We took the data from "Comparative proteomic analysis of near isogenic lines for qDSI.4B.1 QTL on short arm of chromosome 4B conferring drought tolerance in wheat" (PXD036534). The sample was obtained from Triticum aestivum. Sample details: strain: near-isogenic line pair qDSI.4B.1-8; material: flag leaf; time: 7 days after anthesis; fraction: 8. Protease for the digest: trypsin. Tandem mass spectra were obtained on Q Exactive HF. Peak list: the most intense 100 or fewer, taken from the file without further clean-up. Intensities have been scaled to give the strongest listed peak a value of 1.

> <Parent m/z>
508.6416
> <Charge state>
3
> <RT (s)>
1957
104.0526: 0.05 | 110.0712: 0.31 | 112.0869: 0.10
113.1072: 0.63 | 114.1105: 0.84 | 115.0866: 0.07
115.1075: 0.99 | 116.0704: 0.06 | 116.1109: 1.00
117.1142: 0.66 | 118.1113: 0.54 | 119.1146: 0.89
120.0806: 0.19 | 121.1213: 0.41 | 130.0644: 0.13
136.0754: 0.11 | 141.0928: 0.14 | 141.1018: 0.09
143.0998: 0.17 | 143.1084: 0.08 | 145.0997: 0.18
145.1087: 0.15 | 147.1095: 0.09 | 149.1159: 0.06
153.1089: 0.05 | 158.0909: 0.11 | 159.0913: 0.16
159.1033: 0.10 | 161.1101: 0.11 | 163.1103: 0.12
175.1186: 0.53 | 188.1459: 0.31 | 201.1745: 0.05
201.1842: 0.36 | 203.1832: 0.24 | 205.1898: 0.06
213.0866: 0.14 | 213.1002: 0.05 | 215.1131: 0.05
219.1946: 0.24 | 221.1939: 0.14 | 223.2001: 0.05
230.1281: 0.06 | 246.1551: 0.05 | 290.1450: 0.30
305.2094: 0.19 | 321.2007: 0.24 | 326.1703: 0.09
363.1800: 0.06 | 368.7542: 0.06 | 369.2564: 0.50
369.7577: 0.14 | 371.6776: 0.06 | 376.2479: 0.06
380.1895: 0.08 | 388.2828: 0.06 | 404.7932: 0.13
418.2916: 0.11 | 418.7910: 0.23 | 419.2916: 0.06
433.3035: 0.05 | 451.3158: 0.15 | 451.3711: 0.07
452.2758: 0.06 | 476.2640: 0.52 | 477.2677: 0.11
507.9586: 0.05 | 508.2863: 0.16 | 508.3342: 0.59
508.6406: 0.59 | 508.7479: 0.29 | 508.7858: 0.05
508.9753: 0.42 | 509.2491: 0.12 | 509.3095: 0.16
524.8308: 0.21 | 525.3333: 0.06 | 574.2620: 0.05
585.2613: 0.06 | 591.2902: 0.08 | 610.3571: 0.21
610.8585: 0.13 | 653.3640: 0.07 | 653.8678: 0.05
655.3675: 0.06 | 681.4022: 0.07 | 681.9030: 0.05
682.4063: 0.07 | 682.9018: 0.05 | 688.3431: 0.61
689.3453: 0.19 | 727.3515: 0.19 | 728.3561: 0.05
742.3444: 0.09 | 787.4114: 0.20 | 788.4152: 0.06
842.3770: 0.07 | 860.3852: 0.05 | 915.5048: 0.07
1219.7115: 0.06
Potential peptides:
#1 (itraq8)-K(itraq8)VPDIMGR (confidence 99%)
Modified residues: an iTRAQ 8-plex tag on the N-terminus and an iTRAQ 8-plex tag on K1
Formula: C53[13C]14H118N18[15N]2O17S
Theoretical neutral mass: 1522.9115 Da
Mass error: -5.6 ppm
Bond coverage: 6 of 7
Marked peaks: Imm-M 104.05, Imm-R-NH3 112.09, reporter ion 113.11, reporter ion 114.11, reporter ion 115.11, reporter ion 116.11, reporter ion 117.11, reporter ion 118.11, reporter ion 119.11, reporter ion 121.12, y1-NH3 158.09, y1 175.12, y2-NH3 215.11, cleaved tag 305.21, int. PDI 326.17, y3 363.18, b1^2+ 369.26, b1^2+ isotope 369.76, b2^2+ 418.79, b2^2+ isotope 419.29, y4 476.26, y4 isotope 477.27, precursor^3+ 508.64, precursor^3+ isotope 508.98, precursor^3+ 2nd isotope 509.31, b4^2+ 524.83, b4^2+ isotope 525.33, y5-NH3 574.26, y5 591.29, y6 688.34, y6 isotope 689.35, y7 787.41, y7 isotope 788.42